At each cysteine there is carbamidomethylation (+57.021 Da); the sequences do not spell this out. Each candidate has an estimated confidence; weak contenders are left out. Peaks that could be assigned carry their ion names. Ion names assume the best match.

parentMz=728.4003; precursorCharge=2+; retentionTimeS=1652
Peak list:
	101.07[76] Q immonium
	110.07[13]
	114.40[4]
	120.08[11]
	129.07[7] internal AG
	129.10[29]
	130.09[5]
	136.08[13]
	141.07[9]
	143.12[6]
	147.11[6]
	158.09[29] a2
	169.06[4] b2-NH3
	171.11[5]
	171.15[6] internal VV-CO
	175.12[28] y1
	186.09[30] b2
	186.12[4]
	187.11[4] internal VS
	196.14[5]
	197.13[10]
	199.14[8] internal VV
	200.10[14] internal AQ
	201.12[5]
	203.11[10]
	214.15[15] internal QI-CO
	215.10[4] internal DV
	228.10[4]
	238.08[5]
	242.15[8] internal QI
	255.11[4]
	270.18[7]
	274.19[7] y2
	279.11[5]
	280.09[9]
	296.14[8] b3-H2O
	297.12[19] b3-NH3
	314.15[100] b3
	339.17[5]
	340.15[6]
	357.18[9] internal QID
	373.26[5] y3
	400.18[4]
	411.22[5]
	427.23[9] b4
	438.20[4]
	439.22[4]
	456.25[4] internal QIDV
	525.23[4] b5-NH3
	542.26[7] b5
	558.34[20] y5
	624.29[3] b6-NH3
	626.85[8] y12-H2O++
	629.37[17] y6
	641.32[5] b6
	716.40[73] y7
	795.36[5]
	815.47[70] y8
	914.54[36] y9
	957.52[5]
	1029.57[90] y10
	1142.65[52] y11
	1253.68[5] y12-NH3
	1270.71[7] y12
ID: NAQIDVVSAGQVVR
Confidence in the match: almost certain, 99%
Modifications: none
Formula: C61H106N20O21
Theoretical neutral mass: 1454.7841 Da
Precursor mass error: +1.3 ppm
Explained intensity: 79%
Backbone bonds with an ion: 11 of 13
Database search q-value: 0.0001
From protein: Membrane-associated protease 1 (RIL182_02786, C7GEF0)
Species: Roseburia intestinalis
Precursor neutral mass: 1454.786 Da
Order not shown by the fragments: N1-A2, G10-Q11

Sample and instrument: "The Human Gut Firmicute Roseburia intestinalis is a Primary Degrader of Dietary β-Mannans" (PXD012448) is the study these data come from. Biological source: Roseburia intestinalis L1-82. Experimental condition: strain: L1-82; genome: PRJNA30005; medium: YCFA with 0.5% glucose; time: mid-exponential phase. Enzymatic digestion was performed using trypsin. Acquired on Q Exactive with HCD.